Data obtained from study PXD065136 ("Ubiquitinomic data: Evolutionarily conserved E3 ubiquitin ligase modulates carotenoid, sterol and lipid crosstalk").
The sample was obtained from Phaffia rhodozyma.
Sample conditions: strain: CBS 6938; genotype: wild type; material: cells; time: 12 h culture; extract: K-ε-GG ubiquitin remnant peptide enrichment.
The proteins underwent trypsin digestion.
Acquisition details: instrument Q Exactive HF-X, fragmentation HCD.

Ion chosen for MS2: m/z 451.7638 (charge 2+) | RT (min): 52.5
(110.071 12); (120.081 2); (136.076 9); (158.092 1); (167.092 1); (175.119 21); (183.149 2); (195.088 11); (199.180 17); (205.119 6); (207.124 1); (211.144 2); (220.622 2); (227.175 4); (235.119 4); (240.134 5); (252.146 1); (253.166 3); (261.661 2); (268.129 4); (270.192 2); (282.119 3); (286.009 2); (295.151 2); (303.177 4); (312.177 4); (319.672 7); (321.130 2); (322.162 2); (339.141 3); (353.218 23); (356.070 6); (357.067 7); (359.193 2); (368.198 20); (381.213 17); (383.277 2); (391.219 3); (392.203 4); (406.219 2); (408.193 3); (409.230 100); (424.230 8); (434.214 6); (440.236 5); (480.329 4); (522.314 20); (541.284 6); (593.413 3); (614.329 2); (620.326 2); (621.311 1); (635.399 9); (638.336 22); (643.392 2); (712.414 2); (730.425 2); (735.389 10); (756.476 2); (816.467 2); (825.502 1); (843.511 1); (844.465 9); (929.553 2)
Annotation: 175.119: y1 +R, 312.177: y2 +H, 409.230: y3 +P, 522.314: y4 +L, 261.661: y4 2+, 635.399: y5 +L, 268.129: b3 +(pyro)-QGV, 381.213: b4 +L, 158.092: y1-NH3, 295.151: y2-NH3, 391.219: y3-H2O, 392.203: y3-NH3, 240.134: a3, 353.218: a4, 183.149: LP-CO internal, 199.180: LL-CO internal, 207.124: PH-CO internal, 211.144: LP internal, 227.175: LL internal, 235.119: PH internal, 110.071: imm. H
Rank 1: (pyro)-QGVLLPHR (prob. 0.99)
Mods: cyclisation to pyroglutamate on the N-terminus
Monoisotopic mass: 901.5134 Da
Mass error: -0.4 ppm
Share of listed intensity explained: 57%
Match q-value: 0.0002
Protein: 40S ribosomal protein S6 (A0A0F7SYU1)
Position in protein: 65-72
Order taken from the database: Q1-V3